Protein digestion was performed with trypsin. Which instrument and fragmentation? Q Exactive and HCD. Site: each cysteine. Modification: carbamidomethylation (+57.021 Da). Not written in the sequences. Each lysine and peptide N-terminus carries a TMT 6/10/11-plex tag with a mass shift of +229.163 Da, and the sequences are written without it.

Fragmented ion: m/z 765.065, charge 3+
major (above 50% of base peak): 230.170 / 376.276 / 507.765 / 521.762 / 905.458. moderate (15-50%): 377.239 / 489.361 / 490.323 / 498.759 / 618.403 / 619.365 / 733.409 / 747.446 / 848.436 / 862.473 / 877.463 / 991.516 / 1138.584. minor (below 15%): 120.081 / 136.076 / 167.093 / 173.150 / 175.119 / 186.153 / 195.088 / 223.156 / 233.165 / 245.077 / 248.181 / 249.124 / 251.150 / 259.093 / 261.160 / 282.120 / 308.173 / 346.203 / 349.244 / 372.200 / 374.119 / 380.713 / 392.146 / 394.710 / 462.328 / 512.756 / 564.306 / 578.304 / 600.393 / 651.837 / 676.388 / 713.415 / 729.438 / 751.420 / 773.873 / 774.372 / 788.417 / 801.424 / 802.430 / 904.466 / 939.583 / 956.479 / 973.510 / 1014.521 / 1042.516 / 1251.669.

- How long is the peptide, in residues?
  It has 16 residues.

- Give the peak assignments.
  120.081 (F immonium), 167.093 (internal GH-CO), 195.088 (internal GH), 223.156 (internal HL-CO), 230.170 (cleaved tag), 233.165 (internal LF-CO), 245.077 (internal ED), 251.150 (internal HL), 259.093 (internal EE), 261.160 (internal LF), 308.173 (internal GHL), 349.244 (a1), 374.119 (internal EDE), 376.276 (y1), 377.239 (b1), 392.146 (internal FED), 462.328 (a2), 489.361 (y2), 490.323 (b2), 512.756 (b8-H2O²⁺), 521.762 (b8²⁺), 578.304 (b9²⁺), 600.393 (y3-H2O), 618.403 (y3), 619.365 (b3), 651.837 (b10²⁺), 676.388 (b4), 729.438 (y4-H2O), 733.409 (b5), 747.446 (y4), 773.873 (b12²⁺), 774.372 (b12²⁺ M+1), 848.436 (b6), 862.473 (y5), 877.463 (a7), 905.458 (b7), 973.510 (y6-H2O), 991.516 (y6), 1014.521 (a8), 1042.516 (b8), 1138.584 (y7), 1251.669 (y8)

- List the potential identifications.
  FIEGGDGHLFEDEEIK
Estimated confidence: very strong

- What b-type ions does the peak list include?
  b1, b2, b3, b4, b5, b6, b7, b8, b9, b10 and b12.